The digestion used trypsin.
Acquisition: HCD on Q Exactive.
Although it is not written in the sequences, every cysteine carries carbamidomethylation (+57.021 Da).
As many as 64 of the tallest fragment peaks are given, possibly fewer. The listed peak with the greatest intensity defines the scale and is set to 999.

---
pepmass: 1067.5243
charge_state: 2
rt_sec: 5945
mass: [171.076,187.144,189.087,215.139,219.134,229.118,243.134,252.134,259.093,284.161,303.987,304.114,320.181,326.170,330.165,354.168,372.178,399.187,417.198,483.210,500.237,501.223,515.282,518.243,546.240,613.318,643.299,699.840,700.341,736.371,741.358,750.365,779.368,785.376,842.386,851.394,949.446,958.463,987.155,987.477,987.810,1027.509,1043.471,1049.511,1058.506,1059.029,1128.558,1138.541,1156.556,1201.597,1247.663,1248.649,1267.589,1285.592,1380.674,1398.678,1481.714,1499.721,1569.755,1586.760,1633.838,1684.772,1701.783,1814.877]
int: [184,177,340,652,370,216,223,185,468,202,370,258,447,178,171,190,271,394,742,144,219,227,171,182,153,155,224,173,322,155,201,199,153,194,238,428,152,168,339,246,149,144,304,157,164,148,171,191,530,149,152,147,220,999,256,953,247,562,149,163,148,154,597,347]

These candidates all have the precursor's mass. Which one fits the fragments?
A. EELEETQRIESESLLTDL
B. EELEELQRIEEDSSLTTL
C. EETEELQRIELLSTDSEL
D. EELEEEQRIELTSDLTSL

EELEEEQRIELTSDLTSL, candidate D. The b and y ions that match come to 5 for A, 8 for B, 2 for C and 20 for D.

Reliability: 99%
Fragment ions: 171.08: TS-18 internal | 187.14: LT-28 internal | 189.09: TS internal | 215.14: LT internal | 219.13: y2 | 229.12: DL internal | 243.13: EL internal | 259.09: b2 | 304.11: TSD internal | 320.18: y3 | 330.17: DLT internal | 354.17: b3-18 | 372.18: b3 | 417.20: LTSD internal | 483.21: b4-18 | 501.22: b4 | 643.30: b10^2+ | 699.84: b11^2+ | 736.37: y7 | 741.36: b12-18^2+ | 750.37: b12^2+ | 785.38: b13-17^2+ | 842.39: b14-18^2+ | 851.39: b14^2+ | 949.45: b16-18^2+ | 958.46: b16^2+ | 1043.47: b8 | 1058.51: prec-18^2+ | 1128.56: a9 | 1138.54: b9-18 | 1156.56: b9 | 1267.59: b10-18 | 1285.59: b10 | 1380.67: b11-18 | 1398.68: b11 | 1481.71: b12-18 | 1499.72: b12 | 1586.76: b13 | 1633.84: y14 | 1684.77: b14-17 | 1701.78: b14 | 1814.88: b15